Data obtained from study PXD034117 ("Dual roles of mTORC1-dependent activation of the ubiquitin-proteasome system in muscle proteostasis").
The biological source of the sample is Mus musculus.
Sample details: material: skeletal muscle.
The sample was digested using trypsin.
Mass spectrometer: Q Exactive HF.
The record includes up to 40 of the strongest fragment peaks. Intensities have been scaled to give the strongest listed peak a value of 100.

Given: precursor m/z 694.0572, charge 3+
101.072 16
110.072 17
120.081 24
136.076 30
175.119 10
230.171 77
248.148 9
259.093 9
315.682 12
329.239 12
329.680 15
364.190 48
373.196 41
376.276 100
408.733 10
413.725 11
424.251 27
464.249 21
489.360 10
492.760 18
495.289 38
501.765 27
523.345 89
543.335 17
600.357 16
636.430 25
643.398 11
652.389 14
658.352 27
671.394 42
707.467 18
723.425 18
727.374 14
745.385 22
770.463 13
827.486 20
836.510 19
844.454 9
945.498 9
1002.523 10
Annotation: 376.28 y1, 523.35 y2, 636.43 y3, 707.47 y4, 836.51 y5, 424.25 b2, 495.29 b3, 248.15 b3++, 658.35 b4, 329.68 b4++, 745.39 b5, 373.20 b5++, 844.45 b6, 945.50 b7, 1002.52 b8, 501.77 b8++, 727.37 b5-H2O, 364.19 b5-H2O++, 413.73 b6-H2O++, 464.25 b7-H2O++, 492.76 b8-H2O++, 259.09 internal EE, 110.07 imm H, 120.08 imm F, 136.08 imm Y, 230.17 intact tag
Shortlist: {"[TMT6plex]-GHAYSVTGLEEALFK[TMT6plex]": "99%"}
Molecular formula: C90[13C]8H152N20[15N]2O27
Matched intensity: 77%
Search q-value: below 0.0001
Protein's organism: Mus musculus
Measured neutral mass: 2079.150 Da
Order not shown by the fragments: G1-H2, L9-E10